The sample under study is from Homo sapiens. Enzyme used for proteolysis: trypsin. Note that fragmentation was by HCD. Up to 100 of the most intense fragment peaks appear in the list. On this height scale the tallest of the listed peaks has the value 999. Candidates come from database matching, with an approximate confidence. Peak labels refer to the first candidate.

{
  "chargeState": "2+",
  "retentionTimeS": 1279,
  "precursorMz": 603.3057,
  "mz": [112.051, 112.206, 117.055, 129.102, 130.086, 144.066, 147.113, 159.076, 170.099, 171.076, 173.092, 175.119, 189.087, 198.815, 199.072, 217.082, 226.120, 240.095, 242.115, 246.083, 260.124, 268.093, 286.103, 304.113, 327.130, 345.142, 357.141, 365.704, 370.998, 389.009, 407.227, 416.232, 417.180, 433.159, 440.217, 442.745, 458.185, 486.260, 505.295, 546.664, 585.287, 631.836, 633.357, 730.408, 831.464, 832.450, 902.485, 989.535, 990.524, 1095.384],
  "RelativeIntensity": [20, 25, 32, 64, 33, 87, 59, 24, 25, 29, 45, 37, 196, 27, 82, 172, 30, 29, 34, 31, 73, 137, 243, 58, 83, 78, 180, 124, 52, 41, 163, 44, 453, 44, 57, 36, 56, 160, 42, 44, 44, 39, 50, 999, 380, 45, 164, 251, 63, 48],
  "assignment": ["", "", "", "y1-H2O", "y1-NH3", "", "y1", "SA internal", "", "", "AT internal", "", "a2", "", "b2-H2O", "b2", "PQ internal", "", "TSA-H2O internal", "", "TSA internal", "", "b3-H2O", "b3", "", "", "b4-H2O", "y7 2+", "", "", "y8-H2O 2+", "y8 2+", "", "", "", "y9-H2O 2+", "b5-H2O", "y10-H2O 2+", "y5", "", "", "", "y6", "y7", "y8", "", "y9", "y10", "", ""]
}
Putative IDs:
#1 DTSATPQSASIK (99%)
Formula: C49H84N14O21; Theoretical neutral mass: 1204.5935 Da; Error: +2.7 ppm; Matched intensity: 71%; Protein: Platelet-derived growth factor D (PDGFD, Q9GZP0); Position in protein: 20-31; Organism: Homo sapiens; Observed mass: 1204.597 Da